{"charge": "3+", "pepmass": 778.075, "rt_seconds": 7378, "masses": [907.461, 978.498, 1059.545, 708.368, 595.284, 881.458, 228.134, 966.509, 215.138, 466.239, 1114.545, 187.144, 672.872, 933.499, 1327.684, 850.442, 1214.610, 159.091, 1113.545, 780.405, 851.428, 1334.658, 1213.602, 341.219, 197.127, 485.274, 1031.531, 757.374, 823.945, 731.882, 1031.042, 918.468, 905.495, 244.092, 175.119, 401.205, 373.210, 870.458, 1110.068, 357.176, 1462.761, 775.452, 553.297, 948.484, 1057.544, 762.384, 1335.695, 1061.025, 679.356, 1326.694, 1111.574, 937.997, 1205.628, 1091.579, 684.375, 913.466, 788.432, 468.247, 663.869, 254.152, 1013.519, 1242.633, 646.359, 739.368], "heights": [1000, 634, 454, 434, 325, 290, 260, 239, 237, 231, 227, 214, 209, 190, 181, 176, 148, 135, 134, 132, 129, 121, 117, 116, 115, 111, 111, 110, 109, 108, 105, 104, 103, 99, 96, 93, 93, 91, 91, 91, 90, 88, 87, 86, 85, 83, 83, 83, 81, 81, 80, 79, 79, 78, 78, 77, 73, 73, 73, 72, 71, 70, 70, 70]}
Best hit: LTGEGIDAIKENLAGAALEYAGR (0.99)
PTMs: none; Monoisotopic mass: 2331.2070 Da; Backbone bonds with an ion: 19 of 22; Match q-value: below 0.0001; Organism: Enterocloster hominis; Measured neutral mass: 2331.203 Da; Order not shown by the fragments: Y20-G22
Annotated peaks:
907.46 → y9
978.50 → y10
1059.55 → y21^2
708.37 → y6
595.28 → y5
881.46 → y17^2
228.13 → int NL
966.51 → y19^2
215.14 → b2
466.24 → y4
187.14 → a2
850.44 → y8
1334.66 → y13
197.13 → b2-18
485.27 → int IKEN
757.37 → b8
823.95 → y16^2
731.88 → y14^2
1031.04 → y20^2
244.09 → int EN
175.12 → y1
401.21 → b4
373.21 → a4
870.46 → b9
1110.07 → y22^2
357.18 → int ENL
1462.76 → y14
553.30 → b6-18
762.38 → y7-17
938.00 → y18^2
1205.63 → y12
1091.58 → y11
788.43 → y15^2
254.15 → b3-18
739.37 → b8-18

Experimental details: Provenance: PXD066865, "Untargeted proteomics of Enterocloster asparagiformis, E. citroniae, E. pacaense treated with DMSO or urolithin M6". Recorded for this sample: material: cell lysate; treatment: vehicle (DMSO); time: 4 h. The proteins had been digested by trypsin. What were the spectra measured on? Orbitrap Fusion.